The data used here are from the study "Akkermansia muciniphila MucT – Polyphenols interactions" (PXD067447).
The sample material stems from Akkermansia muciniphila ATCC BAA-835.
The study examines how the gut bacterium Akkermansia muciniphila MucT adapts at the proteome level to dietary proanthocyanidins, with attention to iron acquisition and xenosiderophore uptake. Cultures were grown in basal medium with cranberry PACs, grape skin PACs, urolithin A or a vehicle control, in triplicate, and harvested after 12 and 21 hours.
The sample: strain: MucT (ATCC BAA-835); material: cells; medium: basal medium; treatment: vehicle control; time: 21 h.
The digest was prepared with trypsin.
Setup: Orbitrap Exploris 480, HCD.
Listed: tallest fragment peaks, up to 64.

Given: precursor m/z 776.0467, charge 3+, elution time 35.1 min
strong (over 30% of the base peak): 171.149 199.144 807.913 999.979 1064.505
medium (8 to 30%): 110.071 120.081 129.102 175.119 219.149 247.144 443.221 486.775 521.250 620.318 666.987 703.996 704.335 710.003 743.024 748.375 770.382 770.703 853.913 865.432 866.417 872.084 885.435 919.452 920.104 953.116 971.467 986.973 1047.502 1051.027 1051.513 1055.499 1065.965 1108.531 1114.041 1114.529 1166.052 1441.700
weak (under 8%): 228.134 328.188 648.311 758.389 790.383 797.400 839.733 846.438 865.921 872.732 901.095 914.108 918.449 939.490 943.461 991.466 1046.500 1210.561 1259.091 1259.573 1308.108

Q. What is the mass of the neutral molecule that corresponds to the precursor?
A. It is 2325.118 Da, since (m/z − 1.00728) × 3 gives that value.

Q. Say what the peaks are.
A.
175.12 → y1 +R
521.25 → y5
620.32 → y6 +V
748.38 → y7 +Q
885.44 → y8 +H
443.22 → y8++
807.91 → y14++
865.43 → y15++ +D
971.47 → y17++ +PD
999.98 → y18++ +G
666.99 → y18+++
1064.51 → y19++ +E
710.00 → y19+++
1114.04 → y20++ +V
743.02 → y20+++
199.14 → b2 +VV
328.19 → b3 +E
1441.70 → b13
853.91 → b15++ +HQ
991.47 → y18-NH3++
1055.50 → y19-H2O++
1051.51 → b10-NH3
171.15 → a2
228.13 → internal QV
110.07 → imm H

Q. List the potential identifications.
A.
1. VVEGPDDIRSMLEHQVCGSVR	99%